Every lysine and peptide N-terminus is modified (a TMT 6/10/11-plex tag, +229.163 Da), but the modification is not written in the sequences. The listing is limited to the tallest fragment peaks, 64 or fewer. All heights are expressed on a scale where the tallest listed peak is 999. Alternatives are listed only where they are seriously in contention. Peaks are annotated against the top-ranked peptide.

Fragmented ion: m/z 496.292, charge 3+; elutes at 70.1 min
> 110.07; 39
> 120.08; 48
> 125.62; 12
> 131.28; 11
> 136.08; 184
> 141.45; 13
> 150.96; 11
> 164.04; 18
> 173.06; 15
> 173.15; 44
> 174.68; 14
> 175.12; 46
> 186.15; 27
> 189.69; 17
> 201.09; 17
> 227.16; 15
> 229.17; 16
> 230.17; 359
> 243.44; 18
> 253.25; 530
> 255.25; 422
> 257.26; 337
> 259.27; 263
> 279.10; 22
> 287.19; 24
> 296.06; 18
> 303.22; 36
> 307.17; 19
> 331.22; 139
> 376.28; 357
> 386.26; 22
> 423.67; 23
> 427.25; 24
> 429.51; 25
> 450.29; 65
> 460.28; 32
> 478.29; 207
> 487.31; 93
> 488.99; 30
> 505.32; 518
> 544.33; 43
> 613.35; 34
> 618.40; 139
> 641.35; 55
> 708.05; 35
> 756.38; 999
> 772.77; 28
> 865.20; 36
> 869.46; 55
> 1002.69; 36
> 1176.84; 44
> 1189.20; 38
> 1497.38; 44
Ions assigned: y1 at 376.28, y2 at 505.32, y3 at 618.40, b1 at 331.22, b2 at 478.29, b3 at 641.35, b4 at 756.38, b5 at 869.46, y2-H2O at 487.31, b2-H2O at 460.28, a1 at 303.22, a2 at 450.29, a3 at 613.35, internal YD at 279.10, immonium F at 120.08, immonium Y at 136.08, cleaved tag at 230.17
Sequence: TFYDLLEK
Match probability: 99%
Not ruled out: none close
Mods: only the fixed ones
Intensity explained: 58%
Bonds covered: 7 of 7
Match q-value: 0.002
Species: Pisum sativum

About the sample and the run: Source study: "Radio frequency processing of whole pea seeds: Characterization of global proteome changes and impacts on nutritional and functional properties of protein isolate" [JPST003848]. organism=Lathyrus oleraceus subsp. oleraceus. Cleavage enzyme: trypsin. The spectra were recorded on Q Exactive.